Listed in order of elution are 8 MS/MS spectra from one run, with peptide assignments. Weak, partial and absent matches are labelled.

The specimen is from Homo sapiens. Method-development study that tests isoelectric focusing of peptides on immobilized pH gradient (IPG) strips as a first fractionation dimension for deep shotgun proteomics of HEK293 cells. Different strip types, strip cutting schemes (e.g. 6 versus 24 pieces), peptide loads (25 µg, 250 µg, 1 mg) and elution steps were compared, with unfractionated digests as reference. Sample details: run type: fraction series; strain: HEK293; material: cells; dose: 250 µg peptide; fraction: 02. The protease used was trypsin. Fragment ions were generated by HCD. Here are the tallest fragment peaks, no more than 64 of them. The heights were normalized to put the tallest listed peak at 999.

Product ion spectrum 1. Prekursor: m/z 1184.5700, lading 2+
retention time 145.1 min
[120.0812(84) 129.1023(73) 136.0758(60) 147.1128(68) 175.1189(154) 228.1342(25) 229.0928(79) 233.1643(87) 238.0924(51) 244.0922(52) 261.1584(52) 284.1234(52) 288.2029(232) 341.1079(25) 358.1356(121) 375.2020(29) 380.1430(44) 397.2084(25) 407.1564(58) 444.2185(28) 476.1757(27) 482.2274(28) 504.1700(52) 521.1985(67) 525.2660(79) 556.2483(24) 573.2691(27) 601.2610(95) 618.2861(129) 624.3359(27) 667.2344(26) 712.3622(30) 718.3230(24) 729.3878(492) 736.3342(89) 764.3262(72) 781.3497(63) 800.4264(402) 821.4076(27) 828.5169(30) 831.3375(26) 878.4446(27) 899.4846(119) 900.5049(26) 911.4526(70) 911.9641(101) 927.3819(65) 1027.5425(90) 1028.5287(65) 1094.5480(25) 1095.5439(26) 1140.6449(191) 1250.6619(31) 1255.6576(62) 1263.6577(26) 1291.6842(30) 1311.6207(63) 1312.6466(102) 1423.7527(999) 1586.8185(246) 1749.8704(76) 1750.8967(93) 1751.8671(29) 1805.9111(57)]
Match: FINNEYYPADLQVAPTQDLR via the M+1 peak
Match probability: 85%
Close rivals: none
Mods: none
Stretches of unproven order: F1-I2, N4-E5, P8-A9, P15-D18
Interpreted peaks:
[120.0812(84) [Imm-F] 129.1023(73) [none] 136.0758(60) [Imm-Y] 147.1128(68) [none] 175.1189(154) [y1] 228.1342(25) [internal-IN] 229.0928(79) [internal-NN] 233.1643(87) [a2] 238.0924(51) [none] 244.0922(52) [internal-NE] 261.1584(52) [b2] 284.1234(52) [internal-PAD] 288.2029(232) [y2] 341.1079(25) [none] 358.1356(121) [internal-NNE] 375.2020(29) [b3] 380.1430(44) [none] 397.2084(25) [internal-PADL] 407.1564(58) [internal-NEY] 444.2185(28) [none] 476.1757(27) [none] 482.2274(28) [none] 504.1700(52) [none] 521.1985(67) [internal-NNEY] 525.2660(79) [internal-PADLQ] 556.2483(24) [none] 573.2691(27) [none] 601.2610(95) [b5-17] 618.2861(129) [b5] 624.3359(27) [internal-PADLQV] 667.2344(26) [none] 712.3622(30) [y6-17] 718.3230(24) [none] 729.3878(492) [y6] 736.3342(89) [none] 764.3262(72) [b6-17] 781.3497(63) [b6] 800.4264(402) [y7] 821.4076(27) [none] 828.5169(30) [none] 831.3375(26) [none] 878.4446(27) [none] 899.4846(119) [y8] 900.5049(26) [none] 911.4526(70) [none] 911.9641(101) [none] 927.3819(65) [b7-17] 1027.5425(90) [y9] 1028.5287(65) [none] 1094.5480(25) [none] 1095.5439(26) [none] 1140.6449(191) [y10] 1250.6619(31) [none] 1255.6576(62) [y11] 1263.6577(26) [none] 1291.6842(30) [none] 1311.6207(63) [none] 1312.6466(102) [none] 1423.7527(999) [y13] 1586.8185(246) [y14] 1749.8704(76) [y15] 1750.8967(93) [none] 1751.8671(29) [none] 1805.9111(57) [none]]

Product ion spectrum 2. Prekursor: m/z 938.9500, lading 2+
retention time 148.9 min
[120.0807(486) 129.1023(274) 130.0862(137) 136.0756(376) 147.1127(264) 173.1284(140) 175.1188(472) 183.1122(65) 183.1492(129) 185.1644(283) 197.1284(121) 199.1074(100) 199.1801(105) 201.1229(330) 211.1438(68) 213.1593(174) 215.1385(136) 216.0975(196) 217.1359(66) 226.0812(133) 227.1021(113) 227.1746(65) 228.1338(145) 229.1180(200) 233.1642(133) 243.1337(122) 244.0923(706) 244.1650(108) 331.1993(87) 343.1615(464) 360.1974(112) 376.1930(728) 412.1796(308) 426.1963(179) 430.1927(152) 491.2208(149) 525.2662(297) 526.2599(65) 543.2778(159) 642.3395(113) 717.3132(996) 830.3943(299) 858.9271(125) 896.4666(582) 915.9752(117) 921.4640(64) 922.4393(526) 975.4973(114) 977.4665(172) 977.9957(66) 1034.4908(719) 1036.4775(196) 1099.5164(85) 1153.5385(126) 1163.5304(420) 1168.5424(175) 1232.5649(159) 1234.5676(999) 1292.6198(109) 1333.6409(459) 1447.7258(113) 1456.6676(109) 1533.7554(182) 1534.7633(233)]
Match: NEVSLVAEGFLPEDGSGR via the M+1 peak
Match probability: 90%
Close rivals: none
Mods: none
Stretches of unproven order: N1-E2, P12-E13, G15-G17
Interpreted peaks:
[120.0807(486) [Imm-F] 129.1023(274) [none] 130.0862(137) [none] 136.0756(376) [none] 147.1127(264) [none] 173.1284(140) [internal-SL-28] 175.1188(472) [y1] 183.1122(65) [internal-SL-18] 183.1492(129) [internal-LP-28] 185.1644(283) [internal-LV-28] 197.1284(121) [none] 199.1074(100) [internal-PE-28] 199.1801(105) [none] 201.1229(330) [internal-SL] 211.1438(68) [internal-LP] 213.1593(174) [internal-LV] 215.1385(136) [none] 216.0975(196) [a2] 217.1359(66) [none] 226.0812(133) [b2-18] 227.1021(113) [internal-PE] 227.1746(65) [none] 228.1338(145) [none] 229.1180(200) [internal-EV] 233.1642(133) [none] 243.1337(122) [none] 244.0923(706) [b2] 244.1650(108) [none] 331.1993(87) [none] 343.1615(464) [b3] 360.1974(112) [none] 376.1930(728) [y4] 412.1796(308) [b4-18] 426.1963(179) [none] 430.1927(152) [b4] 491.2208(149) [y5] 525.2662(297) [b5-18] 526.2599(65) [none] 543.2778(159) [b5] 642.3395(113) [b6] 717.3132(996) [y7] 830.3943(299) [y8] 858.9271(125) [none] 896.4666(582) [none] 915.9752(117) [none] 921.4640(64) [none] 922.4393(526) [none] 975.4973(114) [none] 977.4665(172) [y9] 977.9957(66) [none] 1034.4908(719) [y10] 1036.4775(196) [none] 1099.5164(85) [none] 1153.5385(126) [none] 1163.5304(420) [y11] 1168.5424(175) [none] 1232.5649(159) [none] 1234.5676(999) [y12] 1292.6198(109) [none] 1333.6409(459) [y13] 1447.7258(113) [none] 1456.6676(109) [none] 1533.7554(182) [y15] 1534.7633(233) [y15 M+1]]

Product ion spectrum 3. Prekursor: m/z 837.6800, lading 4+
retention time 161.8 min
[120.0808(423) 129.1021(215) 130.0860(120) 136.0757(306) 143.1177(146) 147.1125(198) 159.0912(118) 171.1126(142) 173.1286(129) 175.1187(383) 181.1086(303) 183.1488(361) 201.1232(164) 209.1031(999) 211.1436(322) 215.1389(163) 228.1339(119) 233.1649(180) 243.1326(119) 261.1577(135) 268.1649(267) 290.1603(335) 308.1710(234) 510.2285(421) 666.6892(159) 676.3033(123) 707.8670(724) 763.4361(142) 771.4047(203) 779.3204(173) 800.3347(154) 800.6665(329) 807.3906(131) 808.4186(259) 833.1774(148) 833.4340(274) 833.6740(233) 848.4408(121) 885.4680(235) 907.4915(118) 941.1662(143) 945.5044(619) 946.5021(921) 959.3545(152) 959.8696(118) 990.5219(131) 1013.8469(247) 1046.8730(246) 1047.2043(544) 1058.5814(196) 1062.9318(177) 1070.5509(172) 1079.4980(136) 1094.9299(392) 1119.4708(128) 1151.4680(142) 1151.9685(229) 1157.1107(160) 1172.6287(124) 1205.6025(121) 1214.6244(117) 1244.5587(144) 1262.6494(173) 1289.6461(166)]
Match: HAVSDPSILDSLDLNEDEREVLINNINRR via the M+1 peak
Match probability: 70%
Close rivals: HAVSDPSILDSLDLN(+0.98)EDEREVLINNINRR (15%)
Interpreted peaks, assuming the first:
[120.0808(423) [none] 129.1021(215) [none] 130.0860(120) [none] 136.0757(306) [none] 143.1177(146) [none] 147.1125(198) [none] 159.0912(118) [none] 171.1126(142) [none] 173.1286(129) [none] 175.1187(383) [y1] 181.1086(303) [a2] 183.1488(361) [none] 201.1232(164) [none] 209.1031(999) [b2] 211.1436(322) [none] 215.1389(163) [none] 228.1339(119) [none] 233.1649(180) [none] 243.1326(119) [none] 261.1577(135) [none] 268.1649(267) [none] 290.1603(335) [b3-18] 308.1710(234) [b3] 510.2285(421) [b5] 666.6892(159) [none] 676.3033(123) [b7-18] 707.8670(724) [none] 763.4361(142) [y12(2+)] 771.4047(203) [y19(3+)] 779.3204(173) [none] 800.3347(154) [none] 800.6665(329) [none] 807.3906(131) [b8] 808.4186(259) [none] 833.1774(148) [precursor-17(4+)] 833.4340(274) [precursor-17(4+) M+1] 833.6740(233) [none] 848.4408(121) [none] 885.4680(235) [y14(2+)] 907.4915(118) [none] 941.1662(143) [none] 945.5044(619) [none] 946.5021(921) [y24(3+)] 959.3545(152) [none] 959.8696(118) [none] 990.5219(131) [y16-17(2+)] 1013.8469(247) [y26(3+)] 1046.8730(246) [y27(3+)] 1047.2043(544) [y27(3+) M+1] 1058.5814(196) [none] 1062.9318(177) [none] 1070.5509(172) [y28(3+)] 1079.4980(136) [none] 1094.9299(392) [none] 1119.4708(128) [none] 1151.4680(142) [none] 1151.9685(229) [none] 1157.1107(160) [none] 1172.6287(124) [none] 1205.6025(121) [y20-17(2+)] 1214.6244(117) [none] 1244.5587(144) [none] 1262.6494(173) [none] 1289.6461(166) [none]]

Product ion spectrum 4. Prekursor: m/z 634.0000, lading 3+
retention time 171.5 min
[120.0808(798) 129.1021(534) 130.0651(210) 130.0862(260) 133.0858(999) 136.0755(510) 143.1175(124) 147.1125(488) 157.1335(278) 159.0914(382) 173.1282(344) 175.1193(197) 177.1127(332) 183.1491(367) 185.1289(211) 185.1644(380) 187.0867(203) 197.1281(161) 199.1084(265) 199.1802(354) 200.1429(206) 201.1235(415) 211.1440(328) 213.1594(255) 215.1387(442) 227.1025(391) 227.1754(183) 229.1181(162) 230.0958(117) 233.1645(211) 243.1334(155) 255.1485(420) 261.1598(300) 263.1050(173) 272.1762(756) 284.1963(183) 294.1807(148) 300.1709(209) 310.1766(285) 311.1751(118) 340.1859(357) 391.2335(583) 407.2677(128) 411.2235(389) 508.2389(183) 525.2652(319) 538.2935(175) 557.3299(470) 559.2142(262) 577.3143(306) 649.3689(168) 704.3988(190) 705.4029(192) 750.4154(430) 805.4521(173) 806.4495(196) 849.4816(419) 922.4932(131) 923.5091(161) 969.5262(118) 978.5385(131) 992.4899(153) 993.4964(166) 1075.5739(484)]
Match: WLPLEAN(+0.98)PEVTNQFLK
Match probability: 55%
Close rivals: WLPLEANPEVTNQFLK via the M+1 peak (40%)
Interpreted peaks, assuming the first:
[120.0808(798) [Imm-F] 129.1021(534) [y1-18] 130.0651(210) [none] 130.0862(260) [y1-17] 133.0858(999) [none] 136.0755(510) [none] 143.1175(124) [none] 147.1125(488) [y1] 157.1335(278) [none] 159.0914(382) [Imm-W] 173.1282(344) [none] 175.1193(197) [none] 177.1127(332) [none] 183.1491(367) [none] 185.1289(211) [none] 185.1644(380) [none] 187.0867(203) [none] 197.1281(161) [none] 199.1084(265) [none] 199.1802(354) [none] 200.1429(206) [none] 201.1235(415) [none] 211.1440(328) [none] 213.1594(255) [none] 215.1387(442) [none] 227.1025(391) [none] 227.1754(183) [none] 229.1181(162) [none] 230.0958(117) [none] 233.1645(211) [none] 243.1334(155) [none] 255.1485(420) [none] 261.1598(300) [none] 263.1050(173) [none] 272.1762(756) [a2] 284.1963(183) [none] 294.1807(148) [none] 300.1709(209) [b2] 310.1766(285) [none] 311.1751(118) [none] 340.1859(357) [internal-PLE] 391.2335(583) [none] 407.2677(128) [y3] 411.2235(389) [internal-PLEA] 508.2389(183) [none] 525.2652(319) [none] 538.2935(175) [y9(2+)] 557.3299(470) [none] 559.2142(262) [none] 577.3143(306) [none] 649.3689(168) [y5] 704.3988(190) [none] 705.4029(192) [none] 750.4154(430) [y6] 805.4521(173) [none] 806.4495(196) [none] 849.4816(419) [y7] 922.4932(131) [none] 923.5091(161) [none] 969.5262(118) [none] 978.5385(131) [y8] 992.4899(153) [none] 993.4964(166) [none] 1075.5739(484) [y9]]

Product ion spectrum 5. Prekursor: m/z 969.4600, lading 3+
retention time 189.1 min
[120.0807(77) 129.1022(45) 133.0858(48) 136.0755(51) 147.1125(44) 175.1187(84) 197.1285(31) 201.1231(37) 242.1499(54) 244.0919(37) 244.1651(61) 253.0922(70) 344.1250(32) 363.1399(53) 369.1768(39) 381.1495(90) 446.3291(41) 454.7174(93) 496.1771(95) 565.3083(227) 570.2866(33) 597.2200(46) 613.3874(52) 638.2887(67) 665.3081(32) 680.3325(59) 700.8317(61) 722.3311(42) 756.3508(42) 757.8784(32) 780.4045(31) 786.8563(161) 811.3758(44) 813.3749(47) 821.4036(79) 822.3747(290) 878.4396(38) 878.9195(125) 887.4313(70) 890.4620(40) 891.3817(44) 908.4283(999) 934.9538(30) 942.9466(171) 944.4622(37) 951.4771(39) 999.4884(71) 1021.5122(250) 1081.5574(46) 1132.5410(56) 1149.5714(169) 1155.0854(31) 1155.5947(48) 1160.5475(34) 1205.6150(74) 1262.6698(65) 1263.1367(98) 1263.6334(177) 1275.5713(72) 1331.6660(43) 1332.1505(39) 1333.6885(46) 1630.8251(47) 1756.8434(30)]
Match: DQHDTFFLRDPAEALQLPMDYVQR via the M+1 peak
Match probability: 90%
Close rivals: none
Mods: none
Stretches of unproven order: D1-Q2, F7-L8, P11-A12, Y21-Q23
Interpreted peaks:
[120.0807(77) [Imm-F] 129.1022(45) [none] 133.0858(48) [none] 136.0755(51) [Imm-Y] 147.1125(44) [none] 175.1187(84) [y1] 197.1285(31) [none] 201.1231(37) [none] 242.1499(54) [internal-LQ] 244.0919(37) [b2] 244.1651(61) [none] 253.0922(70) [internal-HD] 344.1250(32) [internal-PMD] 363.1399(53) [b3-18] 369.1768(39) [internal-PAEA] 381.1495(90) [b3] 446.3291(41) [none] 454.7174(93) [y7(2+)] 496.1771(95) [b4] 565.3083(227) [y4] 570.2866(33) [none] 597.2200(46) [b5] 613.3874(52) [none] 638.2887(67) [b10(2+)] 665.3081(32) [none] 680.3325(59) [y5] 700.8317(61) [none] 722.3311(42) [b12(2+)] 756.3508(42) [none] 757.8784(32) [none] 780.4045(31) [none] 786.8563(161) [b13(2+)] 811.3758(44) [y6] 813.3749(47) [b14-18(2+)] 821.4036(79) [none] 822.3747(290) [b14(2+)] 878.4396(38) [none] 878.9195(125) [b15(2+)] 887.4313(70) [none] 890.4620(40) [none] 891.3817(44) [none] 908.4283(999) [y7] 934.9538(30) [none] 942.9466(171) [b16(2+)] 944.4622(37) [none] 951.4771(39) [y16(2+)] 999.4884(71) [b17(2+)] 1021.5122(250) [y8] 1081.5574(46) [y18(2+)] 1132.5410(56) [y9-17] 1149.5714(169) [y9] 1155.0854(31) [y19(2+)] 1155.5947(48) [y19(2+) M+1] 1160.5475(34) [b9] 1205.6150(74) [y20(2+)] 1262.6698(65) [none] 1263.1367(98) [y21(2+)] 1263.6334(177) [y21(2+) M+1] 1275.5713(72) [b10] 1331.6660(43) [y22(2+)] 1332.1505(39) [none] 1333.6885(46) [y11] 1630.8251(47) [y14] 1756.8434(30) [b15]]

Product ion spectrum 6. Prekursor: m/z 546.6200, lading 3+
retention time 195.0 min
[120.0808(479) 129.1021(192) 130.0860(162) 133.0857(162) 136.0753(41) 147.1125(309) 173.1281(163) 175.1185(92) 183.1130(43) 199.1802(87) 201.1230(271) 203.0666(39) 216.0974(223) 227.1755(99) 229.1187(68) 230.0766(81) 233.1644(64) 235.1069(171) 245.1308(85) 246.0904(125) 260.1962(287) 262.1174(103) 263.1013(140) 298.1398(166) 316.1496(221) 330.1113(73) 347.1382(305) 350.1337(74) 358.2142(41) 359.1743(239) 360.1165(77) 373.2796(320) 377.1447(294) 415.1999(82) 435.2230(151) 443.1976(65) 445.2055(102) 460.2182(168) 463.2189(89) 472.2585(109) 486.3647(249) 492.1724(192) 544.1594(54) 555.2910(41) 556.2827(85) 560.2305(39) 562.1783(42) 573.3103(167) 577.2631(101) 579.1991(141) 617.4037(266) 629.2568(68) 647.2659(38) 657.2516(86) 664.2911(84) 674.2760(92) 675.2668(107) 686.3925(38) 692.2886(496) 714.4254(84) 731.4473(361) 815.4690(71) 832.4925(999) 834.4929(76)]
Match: LSDFNDITNMLLLK via the M+1 peak
Match probability: 85%
Close rivals: none
Mods: none
Stretches of unproven order: L1-S2
Interpreted peaks:
[120.0808(479) [Imm-F] 129.1021(192) [y1-18] 130.0860(162) [y1-17] 133.0857(162) [none] 136.0753(41) [none] 147.1125(309) [y1] 173.1281(163) [a2] 175.1185(92) [none] 183.1130(43) [b2-18] 199.1802(87) [internal-LL-28] 201.1230(271) [b2] 203.0666(39) [internal-SD] 216.0974(223) [internal-TN] 227.1755(99) [internal-LL] 229.1187(68) [internal-DI] 230.0766(81) [internal-ND] 233.1644(64) [none] 235.1069(171) [internal-DF-28] 245.1308(85) [internal-ML] 246.0904(125) [internal-NM] 260.1962(287) [y2] 262.1174(103) [internal-FN] 263.1013(140) [internal-DF] 298.1398(166) [b3-18] 316.1496(221) [b3] 330.1113(73) [none] 347.1382(305) [internal-TNM] 350.1337(74) [internal-SDF] 358.2142(41) [internal-MLL] 359.1743(239) [internal-NML] 360.1165(77) [none] 373.2796(320) [y3] 377.1447(294) [internal-DFN] 415.1999(82) [none] 435.2230(151) [a4] 443.1976(65) [none] 445.2055(102) [b4-18] 460.2182(168) [internal-ITNM] 463.2189(89) [b4] 472.2585(109) [internal-NMLL] 486.3647(249) [y4] 492.1724(192) [internal-DFND] 544.1594(54) [none] 555.2910(41) [none] 556.2827(85) [none] 560.2305(39) [b5-17] 562.1783(42) [none] 573.3103(167) [none] 577.2631(101) [b5] 579.1991(141) [none] 617.4037(266) [y5] 629.2568(68) [none] 647.2659(38) [none] 657.2516(86) [none] 664.2911(84) [a6] 674.2760(92) [b6-18] 675.2668(107) [b6-17] 686.3925(38) [none] 692.2886(496) [b6] 714.4254(84) [y6-17] 731.4473(361) [y6] 815.4690(71) [y7-17] 832.4925(999) [y7] 834.4929(76) [none]]

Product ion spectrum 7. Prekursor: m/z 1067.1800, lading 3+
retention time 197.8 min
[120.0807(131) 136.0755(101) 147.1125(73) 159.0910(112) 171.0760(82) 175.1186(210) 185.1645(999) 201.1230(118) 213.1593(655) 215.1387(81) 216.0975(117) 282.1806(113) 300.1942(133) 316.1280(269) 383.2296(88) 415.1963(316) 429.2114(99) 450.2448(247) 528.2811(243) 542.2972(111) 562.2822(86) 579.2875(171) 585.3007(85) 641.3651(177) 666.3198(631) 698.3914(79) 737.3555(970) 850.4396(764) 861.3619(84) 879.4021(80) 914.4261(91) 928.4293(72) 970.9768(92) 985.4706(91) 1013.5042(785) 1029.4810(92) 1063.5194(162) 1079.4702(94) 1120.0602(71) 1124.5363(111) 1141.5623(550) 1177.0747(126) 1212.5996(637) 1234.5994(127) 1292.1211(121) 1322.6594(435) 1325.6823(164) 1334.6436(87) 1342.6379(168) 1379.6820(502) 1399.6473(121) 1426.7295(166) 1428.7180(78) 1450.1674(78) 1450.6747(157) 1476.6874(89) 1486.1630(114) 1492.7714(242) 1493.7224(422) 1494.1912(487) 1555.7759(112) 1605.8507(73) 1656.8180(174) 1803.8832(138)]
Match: VLSTNTDDNIGGAHFTETLAQYLASEFQR via the M+1 peak
Match probability: 90%
Close rivals: none
Mods: none
Stretches of unproven order: V1-L2, T6-D7, G11-A13, F27-Q28
Interpreted peaks:
[120.0807(131) [Imm-F] 136.0755(101) [Imm-Y] 147.1125(73) [none] 159.0910(112) [none] 171.0760(82) [none] 175.1186(210) [y1] 185.1645(999) [a2] 201.1230(118) [internal-LS] 213.1593(655) [b2] 215.1387(81) [internal-TL] 216.0975(117) [internal-TN] 282.1806(113) [b3-18] 300.1942(133) [b3] 316.1280(269) [none] 383.2296(88) [b4-18] 415.1963(316) [none] 429.2114(99) [none] 450.2448(247) [y3] 528.2811(243) [none] 542.2972(111) [none] 562.2822(86) [y9-18(2+)] 579.2875(171) [y4] 585.3007(85) [none] 641.3651(177) [none] 666.3198(631) [y5] 698.3914(79) [none] 737.3555(970) [y6] 850.4396(764) [y7] 861.3619(84) [none] 879.4021(80) [none] 914.4261(91) [none] 928.4293(72) [b18-18(2+)] 970.9768(92) [y16(2+)] 985.4706(91) [none] 1013.5042(785) [y8] 1029.4810(92) [b20(2+)] 1063.5194(162) [y19(2+)] 1079.4702(94) [none] 1120.0602(71) [y20(2+)] 1124.5363(111) [y9-17] 1141.5623(550) [y9] 1177.0747(126) [y21(2+)] 1212.5996(637) [y10] 1234.5994(127) [y22(2+)] 1292.1211(121) [none] 1322.6594(435) [none] 1325.6823(164) [y11] 1334.6436(87) [none] 1342.6379(168) [y24(2+)] 1379.6820(502) [none] 1399.6473(121) [y25(2+)] 1426.7295(166) [y12] 1428.7180(78) [none] 1450.1674(78) [y26(2+)] 1450.6747(157) [y26(2+) M+1] 1476.6874(89) [none] 1486.1630(114) [none] 1492.7714(242) [none] 1493.7224(422) [none] 1494.1912(487) [none] 1555.7759(112) [y13] 1605.8507(73) [none] 1656.8180(174) [y14] 1803.8832(138) [y15]]

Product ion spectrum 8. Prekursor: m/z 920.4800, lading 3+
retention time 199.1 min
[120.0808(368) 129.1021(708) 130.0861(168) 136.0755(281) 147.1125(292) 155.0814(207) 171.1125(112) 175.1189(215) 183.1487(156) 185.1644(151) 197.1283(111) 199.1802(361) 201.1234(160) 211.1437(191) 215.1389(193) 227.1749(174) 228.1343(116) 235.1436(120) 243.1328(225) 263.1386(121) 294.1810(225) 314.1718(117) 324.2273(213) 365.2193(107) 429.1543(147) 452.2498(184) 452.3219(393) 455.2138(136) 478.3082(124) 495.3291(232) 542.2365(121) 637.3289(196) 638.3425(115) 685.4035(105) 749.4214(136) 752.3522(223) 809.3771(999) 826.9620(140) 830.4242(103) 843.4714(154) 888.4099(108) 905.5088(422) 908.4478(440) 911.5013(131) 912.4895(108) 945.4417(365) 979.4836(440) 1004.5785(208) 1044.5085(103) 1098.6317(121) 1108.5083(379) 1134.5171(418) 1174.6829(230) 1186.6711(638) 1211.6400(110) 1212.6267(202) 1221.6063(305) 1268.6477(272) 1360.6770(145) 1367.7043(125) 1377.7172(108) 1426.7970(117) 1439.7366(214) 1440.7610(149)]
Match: (+43.01)-KPLLPYTPGSDVAGVIEAVGDNASAFK
Match probability: 98%
Close rivals: none
Mods: carbamylation on the N-terminus
Mass error: +0.1 ppm
Stretches of unproven order: K1-L4, P5-D11, V12-G14, I16-E17, N22-A23
Interpreted peaks:
[120.0808(368) [Imm-F] 129.1021(708) [y1-18] 130.0861(168) [y1-17] 136.0755(281) [Imm-Y] 147.1125(292) [y1] 155.0814(207) [none] 171.1125(112) [none] 175.1189(215) [none] 183.1487(156) [none] 185.1644(151) [none] 197.1283(111) [none] 199.1802(361) [none] 201.1234(160) [none] 211.1437(191) [none] 215.1389(193) [none] 227.1749(174) [none] 228.1343(116) [internal-VAG] 235.1436(120) [none] 243.1328(225) [none] 263.1386(121) [none] 294.1810(225) [y2] 314.1718(117) [internal-IEA] 324.2273(213) [internal-PLL] 365.2193(107) [y3] 429.1543(147) [none] 452.2498(184) [y4] 452.3219(393) [none] 455.2138(136) [none] 478.3082(124) [b4-17] 495.3291(232) [b4] 542.2365(121) [none] 637.3289(196) [y6] 638.3425(115) [none] 685.4035(105) [none] 749.4214(136) [none] 752.3522(223) [y7] 809.3771(999) [y8] 826.9620(140) [none] 830.4242(103) [none] 843.4714(154) [none] 888.4099(108) [none] 905.5088(422) [none] 908.4478(440) [y9] 911.5013(131) [none] 912.4895(108) [none] 945.4417(365) [none] 979.4836(440) [y10] 1004.5785(208) [none] 1044.5085(103) [none] 1098.6317(121) [none] 1108.5083(379) [none] 1134.5171(418) [none] 1174.6829(230) [none] 1186.6711(638) [none] 1211.6400(110) [none] 1212.6267(202) [b11] 1221.6063(305) [y12] 1268.6477(272) [none] 1360.6770(145) [y14-17] 1367.7043(125) [none] 1377.7172(108) [none] 1426.7970(117) [none] 1439.7366(214) [b14] 1440.7610(149) [none]]